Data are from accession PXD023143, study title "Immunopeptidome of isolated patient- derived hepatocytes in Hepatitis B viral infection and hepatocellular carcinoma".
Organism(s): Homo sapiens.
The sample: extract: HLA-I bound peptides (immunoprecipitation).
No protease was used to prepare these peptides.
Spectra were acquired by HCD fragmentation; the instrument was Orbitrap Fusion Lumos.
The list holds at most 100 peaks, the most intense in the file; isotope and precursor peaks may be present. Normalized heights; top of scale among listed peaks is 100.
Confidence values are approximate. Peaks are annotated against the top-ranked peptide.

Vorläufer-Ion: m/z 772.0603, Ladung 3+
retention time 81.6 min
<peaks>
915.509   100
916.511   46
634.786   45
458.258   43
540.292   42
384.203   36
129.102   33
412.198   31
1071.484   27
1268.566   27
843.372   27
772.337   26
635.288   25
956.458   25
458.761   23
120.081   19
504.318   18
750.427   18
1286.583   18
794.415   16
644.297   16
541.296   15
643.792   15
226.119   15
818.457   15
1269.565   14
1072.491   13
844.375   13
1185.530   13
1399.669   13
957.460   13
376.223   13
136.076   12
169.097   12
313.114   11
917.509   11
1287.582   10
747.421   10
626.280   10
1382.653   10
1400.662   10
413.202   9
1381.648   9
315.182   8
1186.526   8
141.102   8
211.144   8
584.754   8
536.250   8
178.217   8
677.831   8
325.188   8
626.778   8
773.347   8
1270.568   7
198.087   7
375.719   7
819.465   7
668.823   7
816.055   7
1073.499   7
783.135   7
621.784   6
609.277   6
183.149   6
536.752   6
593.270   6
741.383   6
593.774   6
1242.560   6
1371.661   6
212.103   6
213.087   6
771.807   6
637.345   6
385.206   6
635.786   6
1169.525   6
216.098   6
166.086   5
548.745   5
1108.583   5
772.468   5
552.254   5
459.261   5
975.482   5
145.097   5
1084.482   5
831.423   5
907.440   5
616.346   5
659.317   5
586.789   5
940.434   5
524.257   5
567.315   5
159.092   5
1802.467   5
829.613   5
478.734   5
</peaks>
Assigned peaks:
- y1, 166.086
- y3, 376.223
- y4, 504.318
- y6, 747.421
- y7, 818.457
- y8, 915.509
- y8 2+, 458.258
- b5, 552.254
- b6, 609.277
- b8, 843.372
- b9, 956.458
- b9 2+, 478.734
- b10, 1071.484
- b10 2+, 536.250
- b11, 1185.530
- b11 2+, 593.270
- b12, 1286.583
- b12 2+, 643.792
- b13, 1399.669
- b11-NH3 2+, 584.754
- b12-H2O, 1268.566
- b12-H2O 2+, 634.786
- b13-H2O, 1381.648
- a2, 145.097
- a5, 524.257
- a13, 1371.661
- int(PA-CO), 141.102
- int(PA), 169.097
- int(LP-CO), 183.149
- int(NT-H2O), 198.087
- int(LP), 211.144
- int(NT), 216.098
- int(PAG), 226.119
- int(WK), 315.182
- int(PAGW), 412.198
- int(PAGWK), 540.292
- int(PAGWKP), 637.345
- immonium F, 120.081
- immonium Y, 136.076
- immonium W, 159.092
- int(PAGW) isotope, 413.202
- y8 2+ isotope, 458.761
- y8 2+ 2nd isotope, 459.261
- b10 2+ isotope, 536.752
- int(PAGWK) isotope, 541.296
- b11 2+ isotope, 593.774
- b12-H2O 2+ isotope, 635.288
- b12-H2O 2+ 2nd isotope, 635.786
- b12 2+ isotope, 644.297
- y7 isotope, 819.465
- b8 isotope, 844.375
- y8 isotope, 916.511
- y8 2nd isotope, 917.509
- b9 isotope, 957.460
- b10 isotope, 1072.491
- b10 2nd isotope, 1073.499
- b11 isotope, 1186.526
- b12-H2O isotope, 1269.565
- b12-H2O 2nd isotope, 1270.568
- b12 isotope, 1287.582
- b13-H2O isotope, 1382.653
- b13 isotope, 1400.662
Potential peptides:
- TAQNHGYALDNTLPAGWKPLF (confidence 0.99)
Mods: none
Matched intensity: 74%
Bonds covered: 13 of 20
Species: Homo sapiens
Precursor neutral mass: 2313.159 Da